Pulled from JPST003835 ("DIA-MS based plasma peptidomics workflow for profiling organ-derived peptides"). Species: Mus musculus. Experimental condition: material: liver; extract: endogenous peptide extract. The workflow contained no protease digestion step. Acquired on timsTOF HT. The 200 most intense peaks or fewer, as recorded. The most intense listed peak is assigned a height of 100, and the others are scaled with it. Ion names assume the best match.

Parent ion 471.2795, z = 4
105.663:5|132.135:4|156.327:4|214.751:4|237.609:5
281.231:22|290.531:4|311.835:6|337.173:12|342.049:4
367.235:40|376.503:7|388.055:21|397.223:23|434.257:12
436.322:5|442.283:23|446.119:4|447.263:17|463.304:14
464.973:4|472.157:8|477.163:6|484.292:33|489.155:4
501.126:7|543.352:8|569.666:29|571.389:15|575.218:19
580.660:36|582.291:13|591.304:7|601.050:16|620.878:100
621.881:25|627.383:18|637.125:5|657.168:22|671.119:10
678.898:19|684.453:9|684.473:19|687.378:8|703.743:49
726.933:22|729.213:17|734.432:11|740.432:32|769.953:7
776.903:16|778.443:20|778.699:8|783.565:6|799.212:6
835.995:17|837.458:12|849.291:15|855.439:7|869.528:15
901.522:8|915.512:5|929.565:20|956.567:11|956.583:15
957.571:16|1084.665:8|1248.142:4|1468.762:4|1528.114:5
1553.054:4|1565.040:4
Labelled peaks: 442.283 is y4, 869.528 is y7 +WLK, 956.567 is y8 +S, 1084.665 is y9 +K, 620.878 is y11(2+) +GV, 778.443 is y14(2+) +SLD, 769.953 is y14-17(2+)
Candidate peptides:
  VNLSLDGVKSWLKPRLG (90%)
Chemical formula: C86H144N24O23
Theoretical neutral mass: 1881.0836 Da
Mass error: +2.8 ppm
Share of listed intensity explained: 18%
Bond coverage: 6 of 16
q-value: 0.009
From protein: ATP-citrate synthase (Acly, Q91V92)
Position in protein: 74-90